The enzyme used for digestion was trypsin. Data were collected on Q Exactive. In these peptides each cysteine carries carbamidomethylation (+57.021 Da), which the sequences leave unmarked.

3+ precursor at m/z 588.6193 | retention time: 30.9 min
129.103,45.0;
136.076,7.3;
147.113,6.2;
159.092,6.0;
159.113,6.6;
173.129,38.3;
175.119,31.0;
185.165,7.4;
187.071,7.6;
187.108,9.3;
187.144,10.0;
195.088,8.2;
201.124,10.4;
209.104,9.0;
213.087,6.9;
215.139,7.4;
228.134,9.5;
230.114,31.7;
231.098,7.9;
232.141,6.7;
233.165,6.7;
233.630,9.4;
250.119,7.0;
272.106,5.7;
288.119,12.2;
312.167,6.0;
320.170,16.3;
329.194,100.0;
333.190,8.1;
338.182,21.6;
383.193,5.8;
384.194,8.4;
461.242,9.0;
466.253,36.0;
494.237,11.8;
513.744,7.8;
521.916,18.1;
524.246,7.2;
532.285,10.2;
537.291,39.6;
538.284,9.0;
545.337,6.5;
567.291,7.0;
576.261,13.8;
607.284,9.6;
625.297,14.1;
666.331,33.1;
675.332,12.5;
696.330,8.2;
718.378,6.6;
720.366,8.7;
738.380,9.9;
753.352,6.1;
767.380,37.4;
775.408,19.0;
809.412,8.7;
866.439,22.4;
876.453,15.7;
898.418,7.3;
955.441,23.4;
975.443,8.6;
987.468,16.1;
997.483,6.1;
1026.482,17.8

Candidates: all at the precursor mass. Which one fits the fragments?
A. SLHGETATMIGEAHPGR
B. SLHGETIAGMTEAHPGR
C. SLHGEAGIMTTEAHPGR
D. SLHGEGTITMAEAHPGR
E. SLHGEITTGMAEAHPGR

SLHGETIAGMTEAHPGR, option B.

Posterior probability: 99%
What each peak is:
  173.129 a2
  175.119 y1
  187.071 GE internal
  187.144 TI-28 internal
  195.088 HG internal
  201.124 b2
  209.104 AH internal
  213.087 ET-18 internal
  215.139 TI internal
  231.098 ET internal
  232.141 y2
  233.630 y4^2
  288.119 GET internal
  312.167 y3-17
  320.170 b3-18
  329.194 y3
  338.182 b3
  384.194 y7^2
  466.253 y4
  513.744 y10^2
  521.916 y15^3
  524.246 b5
  537.291 y5
  607.284 b6-18
  625.297 b6
  666.331 y6
  720.366 b7-18
  738.380 b7
  767.380 y7
  809.412 b8
  866.439 b9
  898.418 y8
  955.441 y9
  997.483 b10
  1026.482 y10